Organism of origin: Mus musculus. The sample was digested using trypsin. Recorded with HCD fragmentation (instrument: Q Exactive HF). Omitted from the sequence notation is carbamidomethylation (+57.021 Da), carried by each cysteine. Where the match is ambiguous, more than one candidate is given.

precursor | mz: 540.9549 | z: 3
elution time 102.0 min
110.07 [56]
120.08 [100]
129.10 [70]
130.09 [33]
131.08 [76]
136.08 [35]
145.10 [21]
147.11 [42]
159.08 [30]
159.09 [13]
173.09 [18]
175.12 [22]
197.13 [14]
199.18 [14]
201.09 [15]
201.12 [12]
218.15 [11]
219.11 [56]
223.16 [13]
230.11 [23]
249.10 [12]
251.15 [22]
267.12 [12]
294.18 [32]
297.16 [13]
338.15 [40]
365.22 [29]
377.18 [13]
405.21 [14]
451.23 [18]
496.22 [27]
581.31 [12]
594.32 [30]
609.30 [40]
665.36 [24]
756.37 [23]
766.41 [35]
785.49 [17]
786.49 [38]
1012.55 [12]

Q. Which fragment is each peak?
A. 110.07: immonium H, 120.08: immonium F, 129.10: y1-H2O, 130.09: y1-NH3, 131.08: a2, 145.10: TA-CO internal, 147.11: y1, 159.08: b2, 173.09: TA internal, 201.09: AE internal, 201.12: y2-NH3, 218.15: y2, 219.11: FA internal, 223.16: HL-CO internal, 230.11: b3, 251.15: HL internal, 338.15: AEH internal, 365.22: y3, 377.18: TQF internal, 451.23: AEHL internal, 496.22: b5, 581.31: a6, 594.32: y5, 609.30: b6, 665.36: y6, 756.37: b7, 766.41: y7, 1012.55: y9

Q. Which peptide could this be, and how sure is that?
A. SAAEHLFVTATQFAK
Reliability: 99%

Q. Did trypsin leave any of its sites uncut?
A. No site was missed.

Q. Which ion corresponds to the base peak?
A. m/z 120.08, ion immonium F, the immonium ion of phenylalanine.